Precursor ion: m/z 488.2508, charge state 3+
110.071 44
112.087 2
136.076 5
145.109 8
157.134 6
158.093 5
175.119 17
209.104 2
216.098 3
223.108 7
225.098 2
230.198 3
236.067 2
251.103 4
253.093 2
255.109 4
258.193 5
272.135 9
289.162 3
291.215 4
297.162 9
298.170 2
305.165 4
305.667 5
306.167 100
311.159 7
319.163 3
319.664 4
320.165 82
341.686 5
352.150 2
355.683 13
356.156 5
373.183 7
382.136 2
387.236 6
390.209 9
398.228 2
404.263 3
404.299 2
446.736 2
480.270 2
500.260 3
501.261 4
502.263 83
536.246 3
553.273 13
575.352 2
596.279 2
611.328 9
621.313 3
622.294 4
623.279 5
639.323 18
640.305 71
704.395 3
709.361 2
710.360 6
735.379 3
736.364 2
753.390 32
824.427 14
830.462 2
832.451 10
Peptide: (+144.10)-IEDHAISYTNR
Confidence: 99%
Share of listed intensity explained: 73%
Backbone bonds with an ion: 10 of 10
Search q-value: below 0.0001
Protein's organism: Mus musculus
Observed mass: 1461.731 Da
Identified fragments:
* 175.119 = y1
* 289.162 = y2
* 390.209 = y3
* 553.273 = y4
* 640.305 = y5
* 753.390 = y6
* 824.427 = y7
* 258.193 = b1
* 387.236 = b2
* 502.263 = b3
* 639.323 = b4
* 320.165 = b4 2+
* 710.360 = b5
* 355.683 = b5 2+
* 158.093 = y1-NH3
* 272.135 = y2-NH3
* 373.183 = y3-NH3
* 536.246 = y4-NH3
* 622.294 = y5-H2O
* 623.279 = y5-NH3
* 735.379 = y6-H2O
* 736.364 = y6-NH3
* 621.313 = b4-H2O
* 311.159 = b4-H2O 2+
* 446.736 = b7-H2O 2+
* 230.198 = a1
* 611.328 = a4
* 209.104 = internal HA
* 216.098 = internal TN
* 223.108 = internal SY-CO
* 225.098 = internal DH-CO
* 251.103 = internal SY
* 253.093 = internal DH
* 352.150 = internal SYT
* 382.136 = internal EDH
* 110.071 = immonium H
* 112.087 = immonium R-NH3
* 136.076 = immonium Y
* 145.109 = intact tag

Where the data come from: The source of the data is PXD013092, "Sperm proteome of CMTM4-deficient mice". The sample analysed here came from Mus musculus. Experimental condition: material: sperm; itraq mix: Cmtm4 knockout and wild type. Proteins were subjected to digestion with trypsin. Acquisition instrument: Q Exactive.